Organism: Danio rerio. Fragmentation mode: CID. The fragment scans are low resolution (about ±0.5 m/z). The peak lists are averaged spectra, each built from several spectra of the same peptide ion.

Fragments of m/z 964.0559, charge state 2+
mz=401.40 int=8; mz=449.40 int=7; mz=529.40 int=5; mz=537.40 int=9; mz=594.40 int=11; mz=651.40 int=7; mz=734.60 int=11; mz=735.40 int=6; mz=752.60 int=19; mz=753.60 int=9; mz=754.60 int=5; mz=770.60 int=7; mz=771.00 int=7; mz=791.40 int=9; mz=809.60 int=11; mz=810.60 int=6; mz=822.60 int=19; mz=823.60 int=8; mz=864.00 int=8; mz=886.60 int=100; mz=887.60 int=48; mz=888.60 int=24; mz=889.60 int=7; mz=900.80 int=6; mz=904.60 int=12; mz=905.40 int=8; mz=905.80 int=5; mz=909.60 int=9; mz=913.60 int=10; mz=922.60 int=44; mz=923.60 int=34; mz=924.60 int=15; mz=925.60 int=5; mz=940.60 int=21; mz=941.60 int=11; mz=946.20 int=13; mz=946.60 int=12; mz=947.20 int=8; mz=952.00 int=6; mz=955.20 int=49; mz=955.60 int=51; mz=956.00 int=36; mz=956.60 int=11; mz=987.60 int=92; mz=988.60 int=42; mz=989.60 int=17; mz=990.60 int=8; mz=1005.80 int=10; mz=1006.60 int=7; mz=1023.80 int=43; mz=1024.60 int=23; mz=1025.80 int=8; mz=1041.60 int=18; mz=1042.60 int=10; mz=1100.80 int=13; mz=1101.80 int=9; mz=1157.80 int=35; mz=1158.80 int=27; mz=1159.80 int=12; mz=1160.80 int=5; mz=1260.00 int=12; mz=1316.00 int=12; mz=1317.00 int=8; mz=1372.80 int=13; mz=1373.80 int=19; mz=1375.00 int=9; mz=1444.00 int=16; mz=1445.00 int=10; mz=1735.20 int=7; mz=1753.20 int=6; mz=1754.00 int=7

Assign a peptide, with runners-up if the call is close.
1. SLGLIAGGTGITPM[+15.9949]LQLIR 0.99

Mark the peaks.
- 401.40: y(3)+
- 529.40: y(4)+
- 537.40: b(6)-H2O+
- 594.40: b(7)-H2O+
- 651.40: b(8)-H2O+
- 770.60: b(9)+
- 809.60: b(10)-H2O+
- 810.60: b(10)-H2O+ isotope
- 864.00: y(17)++
- 886.60: y(7)+
- 887.60: y(7)+ isotope
- 922.60: b(11)-H2O+
- 940.60: b(11)+
- 941.60: b(11)+ isotope
- 955.20: precursor-H2O++
- 987.60: y(8)+
- 988.60: y(8)+ isotope
- 1041.60: b(12)+
- 1042.60: b(12)+ isotope
- 1100.80: y(9)+
- 1101.80: y(9)+ isotope
- 1157.80: y(10)+
- 1158.80: y(10)+ isotope
- 1372.80: y(13)+
- 1444.00: y(14)+
- 1445.00: y(14)+ isotope
- 1753.20: b(18)+
- 1754.00: b(18)+ isotope

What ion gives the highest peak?
m/z 886.60, ion y(7)+, the last 7 residues (PMLQLIR), charge 1+.

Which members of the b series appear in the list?
b9, b11, b12 and b18.

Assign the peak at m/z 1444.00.
For m/z 1444.00, the assignment is y(14)+: the last 14 residues (AGGTGITPMLQLIR), charge 1+.